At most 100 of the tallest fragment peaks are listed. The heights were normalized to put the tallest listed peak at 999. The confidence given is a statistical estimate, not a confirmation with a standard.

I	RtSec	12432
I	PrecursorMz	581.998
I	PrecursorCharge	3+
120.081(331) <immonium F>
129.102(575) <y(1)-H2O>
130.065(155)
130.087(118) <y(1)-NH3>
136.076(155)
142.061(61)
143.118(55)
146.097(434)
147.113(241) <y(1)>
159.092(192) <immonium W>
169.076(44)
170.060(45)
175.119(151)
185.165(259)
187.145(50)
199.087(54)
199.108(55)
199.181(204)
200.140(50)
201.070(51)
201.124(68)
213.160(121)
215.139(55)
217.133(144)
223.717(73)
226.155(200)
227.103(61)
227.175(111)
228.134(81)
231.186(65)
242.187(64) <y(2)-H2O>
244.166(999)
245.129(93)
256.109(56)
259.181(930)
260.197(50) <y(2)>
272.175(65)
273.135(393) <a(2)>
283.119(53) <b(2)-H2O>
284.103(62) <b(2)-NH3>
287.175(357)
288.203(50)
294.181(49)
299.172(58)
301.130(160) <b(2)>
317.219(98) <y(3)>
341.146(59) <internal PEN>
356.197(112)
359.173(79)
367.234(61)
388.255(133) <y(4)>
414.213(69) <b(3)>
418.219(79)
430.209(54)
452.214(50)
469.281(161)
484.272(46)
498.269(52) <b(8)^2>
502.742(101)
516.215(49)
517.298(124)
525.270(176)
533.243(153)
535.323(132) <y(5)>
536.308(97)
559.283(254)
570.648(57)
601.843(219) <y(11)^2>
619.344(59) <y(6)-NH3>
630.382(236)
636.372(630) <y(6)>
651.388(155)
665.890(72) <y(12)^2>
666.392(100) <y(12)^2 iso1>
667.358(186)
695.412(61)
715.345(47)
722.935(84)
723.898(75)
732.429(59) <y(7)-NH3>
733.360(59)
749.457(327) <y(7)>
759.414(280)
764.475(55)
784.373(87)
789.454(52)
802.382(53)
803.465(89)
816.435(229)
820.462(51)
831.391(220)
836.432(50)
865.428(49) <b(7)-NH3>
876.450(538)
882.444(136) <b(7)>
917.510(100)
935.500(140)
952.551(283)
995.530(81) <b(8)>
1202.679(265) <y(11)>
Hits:
* NWIKPENLLTFAGLK (99%)
Monoisotopic mass: 1742.9719 Da; Explained intensity: 32%; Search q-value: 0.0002; Protein: Nuclear receptor binding SET domain protein (NSD, Q8MT36); Observed mass: 1742.972 Da; Stretches of unproven order: N1-W2, P5-N7

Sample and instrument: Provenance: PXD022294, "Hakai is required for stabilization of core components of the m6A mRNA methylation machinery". Derived from Drosophila melanogaster. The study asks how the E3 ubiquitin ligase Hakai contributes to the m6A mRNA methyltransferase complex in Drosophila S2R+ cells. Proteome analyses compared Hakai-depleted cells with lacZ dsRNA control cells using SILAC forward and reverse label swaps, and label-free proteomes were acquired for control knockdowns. Recorded for this sample: strain: S2R+; material: cells; genotype: control knockdown (lacZ dsRNA). Proteins were cut into peptides with trypsin. Which instrument and fragmentation? Q Exactive Plus and HCD.